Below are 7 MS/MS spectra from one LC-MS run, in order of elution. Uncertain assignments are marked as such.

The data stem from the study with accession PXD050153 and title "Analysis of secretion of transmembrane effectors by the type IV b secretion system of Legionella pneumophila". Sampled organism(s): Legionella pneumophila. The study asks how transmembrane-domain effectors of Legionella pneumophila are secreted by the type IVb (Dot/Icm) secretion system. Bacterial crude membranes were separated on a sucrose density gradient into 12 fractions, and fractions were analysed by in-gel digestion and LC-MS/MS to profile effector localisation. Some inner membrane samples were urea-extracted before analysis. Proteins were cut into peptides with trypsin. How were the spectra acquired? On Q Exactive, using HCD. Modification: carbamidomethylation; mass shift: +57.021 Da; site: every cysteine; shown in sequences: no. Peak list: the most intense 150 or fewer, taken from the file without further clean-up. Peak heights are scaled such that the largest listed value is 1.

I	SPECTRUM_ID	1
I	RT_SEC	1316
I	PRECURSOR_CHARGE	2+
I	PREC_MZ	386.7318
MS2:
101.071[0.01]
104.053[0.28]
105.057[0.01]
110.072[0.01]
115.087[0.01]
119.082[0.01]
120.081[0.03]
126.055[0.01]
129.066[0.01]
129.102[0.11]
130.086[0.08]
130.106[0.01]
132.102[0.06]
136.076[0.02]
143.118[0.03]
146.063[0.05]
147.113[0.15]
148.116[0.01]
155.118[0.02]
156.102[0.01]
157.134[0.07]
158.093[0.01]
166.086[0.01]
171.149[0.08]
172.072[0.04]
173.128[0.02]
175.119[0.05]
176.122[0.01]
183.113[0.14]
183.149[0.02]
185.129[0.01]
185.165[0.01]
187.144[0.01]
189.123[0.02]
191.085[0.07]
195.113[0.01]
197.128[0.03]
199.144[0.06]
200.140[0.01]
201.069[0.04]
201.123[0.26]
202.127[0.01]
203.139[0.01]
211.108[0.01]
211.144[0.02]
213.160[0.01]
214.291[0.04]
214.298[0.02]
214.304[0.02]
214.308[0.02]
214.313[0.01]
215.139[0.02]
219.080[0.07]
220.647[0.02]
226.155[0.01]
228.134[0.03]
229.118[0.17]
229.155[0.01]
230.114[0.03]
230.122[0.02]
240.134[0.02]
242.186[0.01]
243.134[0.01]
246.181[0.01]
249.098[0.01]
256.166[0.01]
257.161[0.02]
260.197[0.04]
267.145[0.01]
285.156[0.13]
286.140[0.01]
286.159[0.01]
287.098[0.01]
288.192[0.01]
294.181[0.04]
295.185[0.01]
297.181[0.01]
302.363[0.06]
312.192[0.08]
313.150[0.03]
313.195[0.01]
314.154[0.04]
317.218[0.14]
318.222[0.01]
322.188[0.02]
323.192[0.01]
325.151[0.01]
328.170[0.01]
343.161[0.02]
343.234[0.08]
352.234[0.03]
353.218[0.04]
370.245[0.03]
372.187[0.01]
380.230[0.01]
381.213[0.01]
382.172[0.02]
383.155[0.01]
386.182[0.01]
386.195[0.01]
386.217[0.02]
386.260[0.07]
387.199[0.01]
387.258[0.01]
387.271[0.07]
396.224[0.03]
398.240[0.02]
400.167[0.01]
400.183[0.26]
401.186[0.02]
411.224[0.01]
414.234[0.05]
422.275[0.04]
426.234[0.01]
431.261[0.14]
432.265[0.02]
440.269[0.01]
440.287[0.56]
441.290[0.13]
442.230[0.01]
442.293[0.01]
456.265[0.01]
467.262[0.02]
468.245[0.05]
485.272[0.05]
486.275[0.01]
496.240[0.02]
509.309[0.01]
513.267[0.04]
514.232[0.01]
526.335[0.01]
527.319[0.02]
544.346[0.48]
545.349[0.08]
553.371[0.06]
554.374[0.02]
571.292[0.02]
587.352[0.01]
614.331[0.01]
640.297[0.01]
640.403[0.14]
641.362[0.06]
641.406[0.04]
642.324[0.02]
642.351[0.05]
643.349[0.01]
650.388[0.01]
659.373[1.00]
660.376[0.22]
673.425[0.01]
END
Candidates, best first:
  IDLNGIK | good, 95%
Formula: C34H61N9O11 | Error: -0.0 ppm | Precursor neutral mass: 771.449 Da
Fragment ions: y6 (659.373), y5 (544.346), a2 (201.123), int. DLNG (400.183), y6 isotope (660.376), b2 (229.118), y1 (147.113), y3 (317.218), y4 (431.261), int. LNG (285.156), y1-H2O (129.102), y5 isotope (545.349), y1-NH3 (130.086), y6-H2O (641.362), a5 (485.272), y4-NH3 (414.234), y6-NH3 (642.351), int. NG (172.072), y2 (260.197), b5 (513.267), int. LN (228.134), int. DLN (343.161), b5-NH3 (496.240), int. DLNG isotope (401.186), y5-NH3 (527.319), int. LNGI (398.240), b2 isotope (230.122), y4 isotope (432.265), int. LN-CO (200.140), int. LNG isotope (286.159), y6-NH3 isotope (643.349), a2 isotope (202.127), y3 isotope (318.222), y2-H2O (242.186), y1 isotope (148.116), b2-H2O (211.108), y1-H2O isotope (130.106), a5 isotope (486.275)

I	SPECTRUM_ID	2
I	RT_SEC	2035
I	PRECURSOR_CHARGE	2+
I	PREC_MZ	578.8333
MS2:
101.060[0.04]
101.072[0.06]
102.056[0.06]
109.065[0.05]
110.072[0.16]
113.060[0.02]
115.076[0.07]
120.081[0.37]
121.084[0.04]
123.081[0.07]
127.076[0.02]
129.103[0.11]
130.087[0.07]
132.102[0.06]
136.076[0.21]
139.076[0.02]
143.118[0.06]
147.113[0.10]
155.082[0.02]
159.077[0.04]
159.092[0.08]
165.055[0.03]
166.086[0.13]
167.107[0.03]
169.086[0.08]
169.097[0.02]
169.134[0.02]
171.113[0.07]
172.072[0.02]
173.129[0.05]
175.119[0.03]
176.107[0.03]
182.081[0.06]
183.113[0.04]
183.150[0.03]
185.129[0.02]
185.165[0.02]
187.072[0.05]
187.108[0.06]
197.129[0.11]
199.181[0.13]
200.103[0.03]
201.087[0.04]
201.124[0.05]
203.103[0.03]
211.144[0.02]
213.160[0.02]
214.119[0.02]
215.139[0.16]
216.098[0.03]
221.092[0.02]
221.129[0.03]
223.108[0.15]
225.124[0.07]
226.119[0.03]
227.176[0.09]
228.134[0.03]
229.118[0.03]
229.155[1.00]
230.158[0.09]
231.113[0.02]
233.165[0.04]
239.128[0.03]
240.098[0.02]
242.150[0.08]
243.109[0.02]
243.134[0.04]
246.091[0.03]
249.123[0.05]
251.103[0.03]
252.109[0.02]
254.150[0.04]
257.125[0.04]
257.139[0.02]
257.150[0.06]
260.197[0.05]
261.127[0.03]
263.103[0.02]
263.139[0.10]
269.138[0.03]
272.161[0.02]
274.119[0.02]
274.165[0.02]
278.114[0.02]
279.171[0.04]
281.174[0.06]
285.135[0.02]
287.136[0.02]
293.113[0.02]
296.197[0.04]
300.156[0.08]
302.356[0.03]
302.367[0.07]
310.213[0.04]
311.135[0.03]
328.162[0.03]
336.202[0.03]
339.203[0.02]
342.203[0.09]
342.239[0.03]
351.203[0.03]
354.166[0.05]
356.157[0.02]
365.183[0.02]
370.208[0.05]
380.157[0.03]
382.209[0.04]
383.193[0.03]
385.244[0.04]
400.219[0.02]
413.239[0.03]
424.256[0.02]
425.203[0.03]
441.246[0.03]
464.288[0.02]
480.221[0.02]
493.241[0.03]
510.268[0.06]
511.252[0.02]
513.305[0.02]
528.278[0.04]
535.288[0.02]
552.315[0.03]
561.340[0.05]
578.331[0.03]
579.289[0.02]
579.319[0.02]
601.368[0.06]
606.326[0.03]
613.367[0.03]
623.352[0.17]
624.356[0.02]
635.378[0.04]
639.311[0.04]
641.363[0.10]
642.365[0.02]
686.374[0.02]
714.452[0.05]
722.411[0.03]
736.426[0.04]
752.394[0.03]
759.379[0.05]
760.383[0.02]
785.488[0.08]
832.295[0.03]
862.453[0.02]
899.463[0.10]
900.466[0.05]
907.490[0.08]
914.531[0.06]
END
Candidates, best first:
  ELEALNQVLK | good, 90%
Formula: C51H89N13O17 | Error: +1.8 ppm | Taxon: Legionella pneumophila | Precursor neutral mass: 1155.652 Da
Fragment ions: a2 (215.139), y1-H2O (129.103), y1 (147.113), y7 (785.488), b2-H2O (225.124), y1-NH3 (130.087), a1 (102.056), imm(Q) (101.072), y8 (914.531), y5 (601.368), y6 (714.452), y2 (260.197), b3-H2O (354.166), b2 (243.134), y3-NH3 (342.239), b4-H2O (425.203)

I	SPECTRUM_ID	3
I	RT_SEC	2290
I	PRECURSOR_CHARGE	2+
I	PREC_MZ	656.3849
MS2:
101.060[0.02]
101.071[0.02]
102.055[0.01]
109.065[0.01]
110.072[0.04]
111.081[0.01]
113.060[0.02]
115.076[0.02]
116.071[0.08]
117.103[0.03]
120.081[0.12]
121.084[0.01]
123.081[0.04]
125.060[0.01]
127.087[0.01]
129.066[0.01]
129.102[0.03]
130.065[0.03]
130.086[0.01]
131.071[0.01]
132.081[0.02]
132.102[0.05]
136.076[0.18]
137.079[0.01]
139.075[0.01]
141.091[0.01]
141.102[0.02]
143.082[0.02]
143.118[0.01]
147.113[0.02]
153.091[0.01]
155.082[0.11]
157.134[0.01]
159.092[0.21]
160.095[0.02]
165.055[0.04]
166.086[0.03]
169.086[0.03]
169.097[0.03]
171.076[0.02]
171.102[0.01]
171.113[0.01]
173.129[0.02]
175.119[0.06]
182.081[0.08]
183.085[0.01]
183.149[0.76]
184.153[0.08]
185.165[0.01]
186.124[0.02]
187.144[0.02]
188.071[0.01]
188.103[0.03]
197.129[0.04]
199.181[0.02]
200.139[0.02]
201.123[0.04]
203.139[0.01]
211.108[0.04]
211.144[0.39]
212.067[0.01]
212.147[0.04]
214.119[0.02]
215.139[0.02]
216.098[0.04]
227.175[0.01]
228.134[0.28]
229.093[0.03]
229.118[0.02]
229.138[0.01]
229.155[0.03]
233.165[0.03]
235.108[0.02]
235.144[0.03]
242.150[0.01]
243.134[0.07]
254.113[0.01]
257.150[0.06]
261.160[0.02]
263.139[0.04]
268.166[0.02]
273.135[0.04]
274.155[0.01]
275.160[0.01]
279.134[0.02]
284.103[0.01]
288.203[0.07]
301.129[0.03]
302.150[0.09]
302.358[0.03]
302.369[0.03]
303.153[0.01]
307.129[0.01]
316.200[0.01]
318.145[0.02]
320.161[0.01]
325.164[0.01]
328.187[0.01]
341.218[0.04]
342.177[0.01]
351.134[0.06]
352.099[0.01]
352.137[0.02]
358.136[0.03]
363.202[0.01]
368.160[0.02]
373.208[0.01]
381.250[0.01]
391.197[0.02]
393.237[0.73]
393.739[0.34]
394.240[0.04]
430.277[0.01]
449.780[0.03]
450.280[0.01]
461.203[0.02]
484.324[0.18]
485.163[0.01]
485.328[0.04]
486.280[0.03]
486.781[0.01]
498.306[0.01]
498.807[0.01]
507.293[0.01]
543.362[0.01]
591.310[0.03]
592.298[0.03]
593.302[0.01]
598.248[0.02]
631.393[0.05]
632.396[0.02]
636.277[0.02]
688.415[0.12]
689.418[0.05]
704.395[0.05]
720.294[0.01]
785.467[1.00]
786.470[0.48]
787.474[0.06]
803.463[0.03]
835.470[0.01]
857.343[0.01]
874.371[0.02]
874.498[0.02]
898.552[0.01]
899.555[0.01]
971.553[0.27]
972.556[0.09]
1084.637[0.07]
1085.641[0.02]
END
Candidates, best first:
  VQLPAVISTDLR | good, 90%
Formula: C58H102N16O18 | Error: -0.4 ppm | Precursor neutral mass: 1310.755 Da
Fragment ions: b2 (228.134), y9 (971.553), y9 isotope (972.556), y2 (288.203), y10 (1084.637), y1 (175.119), y6 (704.395), b2-NH3 (211.108), b3 (341.218), y5 (591.310), y9++ (486.280), y7 (803.463), y8 (874.498), int. PAV (268.166), imm(Q) (101.071), y10 isotope (1085.641), a2 (200.139), y9++ isotope (486.781), int. LPAV (381.250), b2 isotope (229.138)

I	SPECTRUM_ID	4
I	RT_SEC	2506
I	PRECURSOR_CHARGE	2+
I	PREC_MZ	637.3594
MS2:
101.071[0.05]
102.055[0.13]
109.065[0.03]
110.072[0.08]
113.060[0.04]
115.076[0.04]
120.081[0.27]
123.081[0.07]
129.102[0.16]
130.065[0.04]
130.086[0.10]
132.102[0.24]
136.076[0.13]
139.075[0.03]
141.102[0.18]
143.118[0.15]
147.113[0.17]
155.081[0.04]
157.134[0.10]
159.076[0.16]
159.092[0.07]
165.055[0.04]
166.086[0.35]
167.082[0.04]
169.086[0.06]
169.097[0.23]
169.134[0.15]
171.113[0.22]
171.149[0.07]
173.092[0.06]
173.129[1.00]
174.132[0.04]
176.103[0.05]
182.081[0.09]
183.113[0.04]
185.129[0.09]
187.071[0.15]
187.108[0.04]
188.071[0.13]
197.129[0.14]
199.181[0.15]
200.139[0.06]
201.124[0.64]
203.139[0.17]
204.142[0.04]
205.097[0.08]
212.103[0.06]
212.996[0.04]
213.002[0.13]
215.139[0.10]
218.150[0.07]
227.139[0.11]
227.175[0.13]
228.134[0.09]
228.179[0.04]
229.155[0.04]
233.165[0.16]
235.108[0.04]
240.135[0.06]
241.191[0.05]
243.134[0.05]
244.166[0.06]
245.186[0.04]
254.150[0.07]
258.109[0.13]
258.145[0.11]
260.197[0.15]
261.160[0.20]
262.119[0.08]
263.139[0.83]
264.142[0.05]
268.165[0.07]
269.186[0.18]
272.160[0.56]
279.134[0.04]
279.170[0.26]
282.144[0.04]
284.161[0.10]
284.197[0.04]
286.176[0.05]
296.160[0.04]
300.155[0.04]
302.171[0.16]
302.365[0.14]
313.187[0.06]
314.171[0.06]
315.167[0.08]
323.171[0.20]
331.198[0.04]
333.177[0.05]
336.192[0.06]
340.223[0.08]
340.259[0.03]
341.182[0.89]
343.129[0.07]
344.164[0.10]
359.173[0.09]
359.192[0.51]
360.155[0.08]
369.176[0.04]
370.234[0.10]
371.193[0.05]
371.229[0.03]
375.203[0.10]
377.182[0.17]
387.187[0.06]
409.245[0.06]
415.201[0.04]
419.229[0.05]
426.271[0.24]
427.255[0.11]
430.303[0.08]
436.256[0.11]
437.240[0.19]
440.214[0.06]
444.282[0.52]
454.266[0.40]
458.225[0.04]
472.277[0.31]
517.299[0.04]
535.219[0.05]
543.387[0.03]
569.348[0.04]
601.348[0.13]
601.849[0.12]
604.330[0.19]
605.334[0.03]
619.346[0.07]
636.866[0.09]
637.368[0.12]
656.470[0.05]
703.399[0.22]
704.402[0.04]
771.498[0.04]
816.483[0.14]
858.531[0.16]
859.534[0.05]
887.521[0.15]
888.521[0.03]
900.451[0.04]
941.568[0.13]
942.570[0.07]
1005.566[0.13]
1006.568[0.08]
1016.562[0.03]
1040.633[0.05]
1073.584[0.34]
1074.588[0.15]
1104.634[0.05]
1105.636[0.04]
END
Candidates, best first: no confident match
Precursor neutral mass: 1272.704 Da

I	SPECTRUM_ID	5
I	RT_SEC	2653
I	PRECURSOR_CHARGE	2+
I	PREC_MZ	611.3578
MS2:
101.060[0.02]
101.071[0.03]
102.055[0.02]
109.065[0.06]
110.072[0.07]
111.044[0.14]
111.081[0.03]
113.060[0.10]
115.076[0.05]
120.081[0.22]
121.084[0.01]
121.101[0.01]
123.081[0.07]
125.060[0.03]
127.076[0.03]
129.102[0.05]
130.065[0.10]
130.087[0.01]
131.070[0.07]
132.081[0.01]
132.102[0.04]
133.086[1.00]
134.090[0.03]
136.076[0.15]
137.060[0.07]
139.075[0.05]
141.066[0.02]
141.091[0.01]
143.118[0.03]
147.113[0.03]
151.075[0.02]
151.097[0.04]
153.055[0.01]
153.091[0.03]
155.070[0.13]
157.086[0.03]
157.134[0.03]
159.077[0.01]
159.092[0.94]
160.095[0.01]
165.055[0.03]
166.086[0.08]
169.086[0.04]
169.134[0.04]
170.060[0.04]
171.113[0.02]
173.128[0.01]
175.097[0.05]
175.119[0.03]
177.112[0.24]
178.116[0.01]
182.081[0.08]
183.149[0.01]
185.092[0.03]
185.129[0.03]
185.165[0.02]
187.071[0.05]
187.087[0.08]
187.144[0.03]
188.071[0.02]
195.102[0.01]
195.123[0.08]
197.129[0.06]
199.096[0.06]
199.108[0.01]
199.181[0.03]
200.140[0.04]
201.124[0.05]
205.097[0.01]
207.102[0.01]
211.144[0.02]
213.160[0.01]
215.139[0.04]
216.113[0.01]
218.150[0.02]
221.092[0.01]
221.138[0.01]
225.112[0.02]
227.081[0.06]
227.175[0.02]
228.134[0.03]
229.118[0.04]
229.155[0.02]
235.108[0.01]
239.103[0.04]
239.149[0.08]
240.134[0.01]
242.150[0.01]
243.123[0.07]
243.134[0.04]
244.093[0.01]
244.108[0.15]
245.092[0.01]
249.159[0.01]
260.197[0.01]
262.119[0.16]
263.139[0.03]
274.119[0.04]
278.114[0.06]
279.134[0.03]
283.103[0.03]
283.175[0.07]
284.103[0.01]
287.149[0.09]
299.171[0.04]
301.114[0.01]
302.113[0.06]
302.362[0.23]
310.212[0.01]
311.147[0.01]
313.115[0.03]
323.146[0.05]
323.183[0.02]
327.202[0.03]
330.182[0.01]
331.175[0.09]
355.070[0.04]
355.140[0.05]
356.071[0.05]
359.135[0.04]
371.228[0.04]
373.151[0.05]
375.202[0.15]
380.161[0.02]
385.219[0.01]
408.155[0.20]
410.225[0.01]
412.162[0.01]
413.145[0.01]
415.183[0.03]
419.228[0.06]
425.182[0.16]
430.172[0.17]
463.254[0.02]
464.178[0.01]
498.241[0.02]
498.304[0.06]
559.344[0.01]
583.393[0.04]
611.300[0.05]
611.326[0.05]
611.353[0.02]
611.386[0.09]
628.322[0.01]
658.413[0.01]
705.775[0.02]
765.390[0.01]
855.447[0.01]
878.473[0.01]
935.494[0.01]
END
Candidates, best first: unassigned
Precursor neutral mass: 1220.701 Da

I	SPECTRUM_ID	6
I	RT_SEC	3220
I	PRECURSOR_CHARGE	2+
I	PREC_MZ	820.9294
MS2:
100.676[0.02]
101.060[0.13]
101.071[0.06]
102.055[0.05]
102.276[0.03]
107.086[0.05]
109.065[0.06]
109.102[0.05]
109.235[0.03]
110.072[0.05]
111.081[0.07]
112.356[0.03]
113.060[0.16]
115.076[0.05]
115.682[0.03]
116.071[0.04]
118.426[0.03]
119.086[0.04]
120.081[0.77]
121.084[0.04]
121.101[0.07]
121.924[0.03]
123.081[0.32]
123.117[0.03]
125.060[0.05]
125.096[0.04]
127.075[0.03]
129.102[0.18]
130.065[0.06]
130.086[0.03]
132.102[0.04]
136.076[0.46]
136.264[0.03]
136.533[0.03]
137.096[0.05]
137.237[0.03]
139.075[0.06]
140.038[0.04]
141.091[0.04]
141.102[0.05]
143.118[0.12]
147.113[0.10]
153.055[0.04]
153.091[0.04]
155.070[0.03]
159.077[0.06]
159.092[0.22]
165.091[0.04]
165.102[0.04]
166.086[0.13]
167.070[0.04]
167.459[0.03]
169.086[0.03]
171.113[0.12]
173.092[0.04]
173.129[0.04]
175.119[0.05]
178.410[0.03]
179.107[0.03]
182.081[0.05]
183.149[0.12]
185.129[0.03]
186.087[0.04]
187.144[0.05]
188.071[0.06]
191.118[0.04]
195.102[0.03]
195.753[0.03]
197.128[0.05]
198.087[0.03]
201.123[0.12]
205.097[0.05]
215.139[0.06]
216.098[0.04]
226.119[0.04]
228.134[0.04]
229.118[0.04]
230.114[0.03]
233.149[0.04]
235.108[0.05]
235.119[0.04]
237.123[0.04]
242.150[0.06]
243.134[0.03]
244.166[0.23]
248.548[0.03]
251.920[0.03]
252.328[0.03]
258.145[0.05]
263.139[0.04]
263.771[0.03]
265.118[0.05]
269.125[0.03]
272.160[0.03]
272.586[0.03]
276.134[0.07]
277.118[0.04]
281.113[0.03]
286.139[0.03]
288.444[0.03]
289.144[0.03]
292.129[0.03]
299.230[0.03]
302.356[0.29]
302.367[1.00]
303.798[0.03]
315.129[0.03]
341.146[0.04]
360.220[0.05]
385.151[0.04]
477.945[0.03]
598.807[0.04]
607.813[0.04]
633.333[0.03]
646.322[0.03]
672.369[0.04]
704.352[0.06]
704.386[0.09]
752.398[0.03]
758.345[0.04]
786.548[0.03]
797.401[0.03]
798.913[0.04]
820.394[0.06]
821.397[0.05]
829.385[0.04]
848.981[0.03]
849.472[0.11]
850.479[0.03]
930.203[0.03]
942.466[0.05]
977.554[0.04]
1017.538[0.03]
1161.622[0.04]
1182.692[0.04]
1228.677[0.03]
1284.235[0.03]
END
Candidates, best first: no peptide assigned
Precursor neutral mass: 1639.844 Da

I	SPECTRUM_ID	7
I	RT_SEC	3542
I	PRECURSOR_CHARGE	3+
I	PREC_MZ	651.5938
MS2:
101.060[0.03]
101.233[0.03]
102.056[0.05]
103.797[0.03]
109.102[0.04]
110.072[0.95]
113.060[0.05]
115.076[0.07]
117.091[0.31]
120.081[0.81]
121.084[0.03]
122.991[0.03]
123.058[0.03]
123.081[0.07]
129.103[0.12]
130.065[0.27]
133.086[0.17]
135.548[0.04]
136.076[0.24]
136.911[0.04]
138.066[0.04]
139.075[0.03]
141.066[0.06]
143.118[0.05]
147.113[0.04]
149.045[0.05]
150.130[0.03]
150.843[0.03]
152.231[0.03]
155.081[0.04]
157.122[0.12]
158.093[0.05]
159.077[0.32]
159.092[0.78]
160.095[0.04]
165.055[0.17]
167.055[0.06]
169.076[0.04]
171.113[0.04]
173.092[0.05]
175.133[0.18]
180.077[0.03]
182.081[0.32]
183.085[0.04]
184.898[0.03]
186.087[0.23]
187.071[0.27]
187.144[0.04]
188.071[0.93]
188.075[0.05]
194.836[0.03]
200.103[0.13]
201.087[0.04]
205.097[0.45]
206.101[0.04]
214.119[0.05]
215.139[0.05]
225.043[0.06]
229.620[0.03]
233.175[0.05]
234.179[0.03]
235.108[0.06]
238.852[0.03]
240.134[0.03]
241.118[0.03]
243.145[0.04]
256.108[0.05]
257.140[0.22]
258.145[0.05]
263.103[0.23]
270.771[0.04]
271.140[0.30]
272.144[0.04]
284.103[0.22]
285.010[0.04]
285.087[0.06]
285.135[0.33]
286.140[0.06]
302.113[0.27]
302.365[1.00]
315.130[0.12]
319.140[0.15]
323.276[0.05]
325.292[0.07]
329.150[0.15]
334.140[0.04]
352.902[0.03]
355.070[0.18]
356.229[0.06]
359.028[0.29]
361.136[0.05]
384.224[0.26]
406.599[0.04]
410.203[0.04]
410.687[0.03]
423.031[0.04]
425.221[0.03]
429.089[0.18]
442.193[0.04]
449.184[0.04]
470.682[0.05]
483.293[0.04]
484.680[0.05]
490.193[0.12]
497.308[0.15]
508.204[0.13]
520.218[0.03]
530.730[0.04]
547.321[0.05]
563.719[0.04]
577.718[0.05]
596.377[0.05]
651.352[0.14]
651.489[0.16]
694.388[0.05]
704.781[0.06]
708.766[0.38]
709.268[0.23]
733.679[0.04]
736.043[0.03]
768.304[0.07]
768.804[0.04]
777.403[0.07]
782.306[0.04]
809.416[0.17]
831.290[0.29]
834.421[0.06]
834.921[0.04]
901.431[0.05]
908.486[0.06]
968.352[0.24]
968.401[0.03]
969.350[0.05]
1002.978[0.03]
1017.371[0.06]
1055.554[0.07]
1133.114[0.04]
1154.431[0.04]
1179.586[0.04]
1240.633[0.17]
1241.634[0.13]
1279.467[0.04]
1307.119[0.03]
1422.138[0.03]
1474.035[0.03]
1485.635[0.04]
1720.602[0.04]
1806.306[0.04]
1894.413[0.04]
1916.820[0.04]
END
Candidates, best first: unknown
Precursor neutral mass: 1951.760 Da